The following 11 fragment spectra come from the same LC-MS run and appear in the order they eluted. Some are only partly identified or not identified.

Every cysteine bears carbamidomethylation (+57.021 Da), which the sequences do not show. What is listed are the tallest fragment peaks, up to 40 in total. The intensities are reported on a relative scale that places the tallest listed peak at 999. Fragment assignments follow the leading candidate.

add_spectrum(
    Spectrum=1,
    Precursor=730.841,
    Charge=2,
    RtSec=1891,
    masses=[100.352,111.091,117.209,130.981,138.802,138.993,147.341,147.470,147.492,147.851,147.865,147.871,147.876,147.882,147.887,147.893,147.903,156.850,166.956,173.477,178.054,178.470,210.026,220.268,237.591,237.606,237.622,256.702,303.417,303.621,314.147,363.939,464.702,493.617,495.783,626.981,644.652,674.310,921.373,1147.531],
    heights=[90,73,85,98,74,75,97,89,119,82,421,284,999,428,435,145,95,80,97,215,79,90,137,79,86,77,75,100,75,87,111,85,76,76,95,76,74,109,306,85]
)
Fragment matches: {"674.310": "y5", "921.373": "y7", "1147.531": "y9", "314.147": "b3"}
Match: GQQILSCPNCQR
Confidence in the match: fairly confident

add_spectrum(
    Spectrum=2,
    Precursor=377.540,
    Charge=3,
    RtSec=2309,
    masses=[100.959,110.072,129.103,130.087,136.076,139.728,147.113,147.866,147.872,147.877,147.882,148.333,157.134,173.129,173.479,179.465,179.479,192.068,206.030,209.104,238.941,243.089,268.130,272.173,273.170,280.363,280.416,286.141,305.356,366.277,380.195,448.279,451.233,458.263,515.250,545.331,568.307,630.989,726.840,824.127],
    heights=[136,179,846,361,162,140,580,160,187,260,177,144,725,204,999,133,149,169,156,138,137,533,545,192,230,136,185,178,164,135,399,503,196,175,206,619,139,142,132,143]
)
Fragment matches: {"147.113": "y1", "448.279": "y4", "545.331": "y5", "273.170": "y5^2+", "515.250": "b5", "129.103": "y1-18", "130.087": "y1-17", "268.130": "int(PST-18)", "286.141": "int(PST)"}
Match: DKVDGAPSTLK
Confidence in the match: fairly confident

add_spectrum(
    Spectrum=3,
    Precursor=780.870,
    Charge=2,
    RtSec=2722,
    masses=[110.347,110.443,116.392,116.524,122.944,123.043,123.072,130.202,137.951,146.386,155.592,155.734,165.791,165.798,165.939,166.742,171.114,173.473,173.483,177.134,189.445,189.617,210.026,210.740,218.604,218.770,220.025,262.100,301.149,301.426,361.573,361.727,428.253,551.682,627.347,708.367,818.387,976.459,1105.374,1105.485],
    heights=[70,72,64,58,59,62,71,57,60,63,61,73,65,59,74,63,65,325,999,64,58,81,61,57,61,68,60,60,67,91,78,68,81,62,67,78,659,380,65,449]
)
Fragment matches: {"818.387": "y7", "976.459": "y9", "1105.485": "y10", "171.114": "b2"}
Match: AVDGLEGTPSCLEGR
Confidence in the match: fairly confident

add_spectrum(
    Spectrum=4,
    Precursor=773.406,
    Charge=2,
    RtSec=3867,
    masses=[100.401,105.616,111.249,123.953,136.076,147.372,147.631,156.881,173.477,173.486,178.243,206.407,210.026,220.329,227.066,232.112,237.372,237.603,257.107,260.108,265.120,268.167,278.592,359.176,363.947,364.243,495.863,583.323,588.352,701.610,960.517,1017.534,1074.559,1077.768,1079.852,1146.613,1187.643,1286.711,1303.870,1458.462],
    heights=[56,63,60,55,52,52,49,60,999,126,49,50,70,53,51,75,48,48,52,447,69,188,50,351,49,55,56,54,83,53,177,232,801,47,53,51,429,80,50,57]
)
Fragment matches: {"588.352": "y6", "960.517": "y10", "1017.534": "y11", "1074.559": "y12", "1187.643": "y13", "1286.711": "y14", "260.108": "b2", "359.176": "b3", "232.112": "a2"}
Match: VCVLGGGSLDAVAATR
Confidence in the match: fairly confident

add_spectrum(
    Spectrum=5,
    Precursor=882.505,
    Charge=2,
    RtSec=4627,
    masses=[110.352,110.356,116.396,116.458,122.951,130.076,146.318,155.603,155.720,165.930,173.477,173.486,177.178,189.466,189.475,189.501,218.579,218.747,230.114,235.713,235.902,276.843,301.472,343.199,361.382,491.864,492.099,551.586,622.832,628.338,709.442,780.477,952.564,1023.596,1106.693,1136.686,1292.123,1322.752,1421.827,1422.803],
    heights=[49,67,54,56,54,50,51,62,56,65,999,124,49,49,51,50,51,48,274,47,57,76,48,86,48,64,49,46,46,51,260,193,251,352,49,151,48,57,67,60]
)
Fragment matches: {"709.442": "y6", "780.477": "y7", "952.564": "y9", "1023.596": "y10", "1136.686": "y11", "1322.752": "y13", "1421.827": "y14", "230.114": "b2", "343.199": "b3", "628.338": "b6"}
Match: TQIVDALAATAPQPVIR
Confidence in the match: confident

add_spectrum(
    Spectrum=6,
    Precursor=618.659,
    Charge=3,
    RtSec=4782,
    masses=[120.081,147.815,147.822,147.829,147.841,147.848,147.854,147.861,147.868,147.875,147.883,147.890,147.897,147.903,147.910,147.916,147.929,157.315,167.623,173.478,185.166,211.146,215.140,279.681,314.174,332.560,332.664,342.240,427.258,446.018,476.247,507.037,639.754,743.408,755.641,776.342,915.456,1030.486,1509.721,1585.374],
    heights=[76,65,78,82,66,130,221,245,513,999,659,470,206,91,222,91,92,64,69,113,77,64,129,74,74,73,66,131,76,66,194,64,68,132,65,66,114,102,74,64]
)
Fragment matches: {"476.247": "y4", "743.408": "y7", "915.456": "y9", "1030.486": "y10", "427.258": "b4", "185.166": "a2"}
Match: IVDVVNALDGDGPITAER
Confidence in the match: fairly confident

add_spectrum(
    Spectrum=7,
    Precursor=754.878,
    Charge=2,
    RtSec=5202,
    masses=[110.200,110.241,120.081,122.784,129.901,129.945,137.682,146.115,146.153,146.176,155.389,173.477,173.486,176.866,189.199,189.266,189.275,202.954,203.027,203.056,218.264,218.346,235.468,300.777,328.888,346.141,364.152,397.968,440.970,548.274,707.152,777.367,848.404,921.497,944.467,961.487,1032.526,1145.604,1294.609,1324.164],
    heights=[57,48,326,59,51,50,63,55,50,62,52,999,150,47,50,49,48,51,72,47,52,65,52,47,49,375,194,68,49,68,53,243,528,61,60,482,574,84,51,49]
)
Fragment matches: {"777.367": "y6", "848.404": "y7", "961.487": "y8", "1032.526": "y9", "1145.604": "y10", "364.152": "b3", "548.274": "b5", "944.467": "y8-17", "346.141": "b3-18", "120.081": "imm(F)"}
Match: DTFLALANSNWTR
Confidence in the match: fairly confident

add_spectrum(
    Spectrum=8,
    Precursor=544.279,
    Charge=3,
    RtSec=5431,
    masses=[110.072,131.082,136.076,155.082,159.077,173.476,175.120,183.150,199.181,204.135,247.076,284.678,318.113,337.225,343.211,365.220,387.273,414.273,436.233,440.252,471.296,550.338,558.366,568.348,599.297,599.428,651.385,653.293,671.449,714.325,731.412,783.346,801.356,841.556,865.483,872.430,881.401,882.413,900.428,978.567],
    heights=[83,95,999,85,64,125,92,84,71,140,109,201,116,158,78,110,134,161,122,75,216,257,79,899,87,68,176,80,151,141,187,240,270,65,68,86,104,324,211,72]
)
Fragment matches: {"204.135": "y2", "414.273": "y4", "471.296": "y5", "568.348": "y6", "284.678": "y6^2+", "731.412": "y7", "436.233": "b5", "599.297": "b6", "714.325": "b7", "801.356": "b8", "900.428": "b9", "783.346": "b8-18", "882.413": "b9-18", "872.430": "a9", "155.082": "int(PG)", "365.220": "int(PGPI)", "110.072": "imm(H)", "136.076": "imm(Y)"}
Match: IGGHAYDSVYPGPIGK
Confidence in the match: confident

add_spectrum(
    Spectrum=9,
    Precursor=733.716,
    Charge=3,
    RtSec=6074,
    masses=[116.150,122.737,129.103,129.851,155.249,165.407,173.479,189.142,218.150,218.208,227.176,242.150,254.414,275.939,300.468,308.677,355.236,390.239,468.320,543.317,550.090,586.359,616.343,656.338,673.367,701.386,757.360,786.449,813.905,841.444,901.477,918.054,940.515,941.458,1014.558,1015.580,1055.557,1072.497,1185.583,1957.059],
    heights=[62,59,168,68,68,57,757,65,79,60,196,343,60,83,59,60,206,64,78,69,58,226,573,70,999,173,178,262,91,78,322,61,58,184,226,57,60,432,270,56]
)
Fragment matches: {"616.343": "y6", "308.677": "y6^2+", "673.367": "y7", "786.449": "y8", "901.477": "y9", "1014.558": "y10", "543.317": "b5", "941.458": "b9", "1072.497": "b10", "1185.583": "b11", "656.338": "y7-17", "227.176": "int(IL)"}
Match: KVSEVGPDEMILDIGPATATR
Confidence in the match: fairly confident

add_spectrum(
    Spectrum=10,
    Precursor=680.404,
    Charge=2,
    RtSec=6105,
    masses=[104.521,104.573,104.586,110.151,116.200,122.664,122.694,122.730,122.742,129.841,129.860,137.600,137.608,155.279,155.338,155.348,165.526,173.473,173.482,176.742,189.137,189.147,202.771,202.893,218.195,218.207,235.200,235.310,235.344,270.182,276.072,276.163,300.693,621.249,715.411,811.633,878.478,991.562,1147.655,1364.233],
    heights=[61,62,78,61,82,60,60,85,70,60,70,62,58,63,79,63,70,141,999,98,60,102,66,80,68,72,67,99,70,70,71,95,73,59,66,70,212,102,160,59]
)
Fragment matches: {"715.411": "y7", "878.478": "y8", "991.562": "y9", "1147.655": "y11", "270.182": "b3"}
Match: VIGVIYGAIDLAR
Confidence in the match: fairly confident

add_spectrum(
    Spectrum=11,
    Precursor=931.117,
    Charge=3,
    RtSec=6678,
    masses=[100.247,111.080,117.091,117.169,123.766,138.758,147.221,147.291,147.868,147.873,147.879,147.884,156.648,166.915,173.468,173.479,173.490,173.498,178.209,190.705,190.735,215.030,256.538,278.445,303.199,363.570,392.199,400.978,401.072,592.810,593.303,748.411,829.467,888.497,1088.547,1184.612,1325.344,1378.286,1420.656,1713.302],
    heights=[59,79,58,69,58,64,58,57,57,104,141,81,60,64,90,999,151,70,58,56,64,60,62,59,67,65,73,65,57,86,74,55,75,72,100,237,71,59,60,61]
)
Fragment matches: {"392.199": "y3", "829.467": "y8", "1184.612": "y12", "592.810": "y12^2+"}
Match: SGPFDNFLQTDASINPGNSGGPLINMK
Confidence in the match: tentative

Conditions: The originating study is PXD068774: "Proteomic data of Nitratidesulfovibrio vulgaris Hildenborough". Species sampled: Nitratidesulfovibrio vulgaris str. Hildenborough. Cell pellets freeze-thaw lysed, deoxycholate, DTT/IAA, in-solution trypsin digestion, BSA spike, C18 ziptip desalting; nanoLC C18 120-min gradient, Orbitrap Fusion positive mode, CID MS2 in ion trap, label-free. Experimental condition: strain: Hildenborough DSM 644; material: whole cell pellet; treatment: no sulfamethoxazole; dose: 0 µM; medium: hydrogen, acetate, sulfate; time: day 31, late stationary phase; extract: tryptic digest of crude extract. Protease used: trypsin. Instrument and fragmentation method: Orbitrap Fusion, HCD.